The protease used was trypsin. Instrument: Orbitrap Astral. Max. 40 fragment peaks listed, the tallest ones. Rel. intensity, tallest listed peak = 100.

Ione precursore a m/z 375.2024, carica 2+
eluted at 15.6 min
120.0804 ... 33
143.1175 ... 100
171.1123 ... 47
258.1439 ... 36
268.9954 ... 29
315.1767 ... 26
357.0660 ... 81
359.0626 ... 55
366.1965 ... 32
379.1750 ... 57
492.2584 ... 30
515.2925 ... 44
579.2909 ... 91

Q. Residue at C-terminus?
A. R = arginine.

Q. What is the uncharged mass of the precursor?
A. Computed: 748.390 Da. Method: (m/z − 1.00728) × 2.

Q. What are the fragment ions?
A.
379.1750  y3
492.2584  y4
579.2909  y5
171.1123  b2
258.1439  b3
315.1767  y3-64
515.2925  y5-64
143.1175  a2
366.1965  parent-18(2+)

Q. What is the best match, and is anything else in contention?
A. GLSLGM[Oxidation]R
Assignment confidence: firm, 98%

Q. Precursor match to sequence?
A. With a calculated m/z of 375.2024, the error comes to +0.1 ppm.

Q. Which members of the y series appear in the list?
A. y3, y4 and y5.

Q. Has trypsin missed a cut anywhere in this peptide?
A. None were missed.